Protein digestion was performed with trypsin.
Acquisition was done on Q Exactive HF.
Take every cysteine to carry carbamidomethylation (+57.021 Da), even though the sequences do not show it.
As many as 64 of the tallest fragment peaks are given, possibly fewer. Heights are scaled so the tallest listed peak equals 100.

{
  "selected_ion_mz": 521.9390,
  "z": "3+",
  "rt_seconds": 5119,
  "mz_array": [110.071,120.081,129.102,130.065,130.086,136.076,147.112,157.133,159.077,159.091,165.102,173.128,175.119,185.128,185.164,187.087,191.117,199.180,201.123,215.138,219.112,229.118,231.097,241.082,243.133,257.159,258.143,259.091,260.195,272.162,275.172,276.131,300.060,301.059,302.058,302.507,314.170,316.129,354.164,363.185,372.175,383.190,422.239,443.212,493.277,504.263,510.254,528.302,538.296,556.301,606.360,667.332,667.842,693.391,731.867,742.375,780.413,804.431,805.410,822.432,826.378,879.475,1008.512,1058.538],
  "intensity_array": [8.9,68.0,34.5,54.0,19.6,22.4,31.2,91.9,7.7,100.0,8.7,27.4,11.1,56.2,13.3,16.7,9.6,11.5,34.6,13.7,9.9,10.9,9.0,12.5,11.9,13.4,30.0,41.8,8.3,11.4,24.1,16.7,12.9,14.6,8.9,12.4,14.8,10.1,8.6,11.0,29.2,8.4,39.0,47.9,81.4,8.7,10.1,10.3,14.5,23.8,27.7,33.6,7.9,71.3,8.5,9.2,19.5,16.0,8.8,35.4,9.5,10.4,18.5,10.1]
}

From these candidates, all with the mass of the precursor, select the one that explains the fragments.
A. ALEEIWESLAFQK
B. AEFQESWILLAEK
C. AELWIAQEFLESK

Option A, ALEEIWESLAFQK.

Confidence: 99%
Peaks accounted for:
immonium W: 159.09
a2: 157.13
y4: 493.28
y6: 693.39
immonium F: 120.08
b2: 185.13
b4: 443.21
int(EE): 259.09
y3: 422.24
y7: 822.43
int(SL): 201.12
y1-H2O: 129.10
y1: 147.11
y2-NH3: 258.14
int(LEE): 372.18
y5: 606.36
int(SL-CO): 173.13
y2: 275.17
b5: 556.30
y1-NH3: 130.09
y8: 1008.51
b3: 314.17
int(LE-CO): 215.14
y2-H2O: 257.16
int(EE-H2O): 241.08
int(LE): 243.13
int(SLA): 272.16
a5: 528.30
int(WE): 316.13
int(AF): 219.11
int(AF-CO): 191.12
b6: 742.38
int(EE-CO): 231.10
y7-NH3: 805.41
int(LEE-H2O): 354.16